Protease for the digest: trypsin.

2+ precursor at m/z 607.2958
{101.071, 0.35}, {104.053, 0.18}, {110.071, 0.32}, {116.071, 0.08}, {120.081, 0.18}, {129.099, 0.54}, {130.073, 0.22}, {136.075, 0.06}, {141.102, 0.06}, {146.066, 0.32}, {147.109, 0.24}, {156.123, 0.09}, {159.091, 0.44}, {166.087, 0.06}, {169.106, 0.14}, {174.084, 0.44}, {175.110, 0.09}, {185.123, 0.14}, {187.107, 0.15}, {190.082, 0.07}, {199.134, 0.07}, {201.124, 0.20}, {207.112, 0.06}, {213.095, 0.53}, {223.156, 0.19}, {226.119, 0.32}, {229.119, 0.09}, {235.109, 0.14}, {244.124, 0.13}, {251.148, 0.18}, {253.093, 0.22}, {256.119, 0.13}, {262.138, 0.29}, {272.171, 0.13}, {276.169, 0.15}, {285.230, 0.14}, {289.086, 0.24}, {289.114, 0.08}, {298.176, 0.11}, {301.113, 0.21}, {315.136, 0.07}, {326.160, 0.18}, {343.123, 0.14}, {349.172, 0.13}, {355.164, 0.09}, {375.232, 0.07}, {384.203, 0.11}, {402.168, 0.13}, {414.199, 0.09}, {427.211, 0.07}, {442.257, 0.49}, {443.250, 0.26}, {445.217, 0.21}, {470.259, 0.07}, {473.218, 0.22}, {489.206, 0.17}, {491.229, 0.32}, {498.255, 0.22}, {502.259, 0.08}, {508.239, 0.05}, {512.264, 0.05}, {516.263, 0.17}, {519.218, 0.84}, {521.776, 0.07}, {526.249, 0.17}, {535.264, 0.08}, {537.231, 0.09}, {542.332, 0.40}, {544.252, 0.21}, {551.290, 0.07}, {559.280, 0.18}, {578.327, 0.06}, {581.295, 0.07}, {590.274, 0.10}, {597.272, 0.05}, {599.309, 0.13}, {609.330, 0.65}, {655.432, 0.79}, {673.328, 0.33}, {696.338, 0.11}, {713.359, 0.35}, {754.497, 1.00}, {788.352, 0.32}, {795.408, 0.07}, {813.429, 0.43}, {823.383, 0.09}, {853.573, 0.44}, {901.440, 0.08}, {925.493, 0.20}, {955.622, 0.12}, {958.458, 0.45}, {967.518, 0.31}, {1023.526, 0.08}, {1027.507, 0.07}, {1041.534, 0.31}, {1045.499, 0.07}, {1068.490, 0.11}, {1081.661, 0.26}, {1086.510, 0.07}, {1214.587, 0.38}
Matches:
#1 (+42.01)-MDLVNHLSDK (high, 90%)
Modifications: acetylation on the N-terminus; Formula: C51H84N14O18S; Precursor mass error: -3.2 ppm; Bonds covered: 6 of 9; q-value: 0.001
Peaks accounted for: 262.138 y2 +DK, 349.172 y3 +S, 599.309 y5 +HL, 713.359 y6 +N, 925.493 y8 +LV, 289.086 b2 +(+42.01)-MD, 402.168 b3 +L, 581.295 y5-H2O, 696.338 y6-NH3, 795.408 y7-NH3, 1023.526 y9-NH3, 512.264 y9-NH3++, 597.272 b5-H2O, 104.053 immonium M, 110.071 immonium H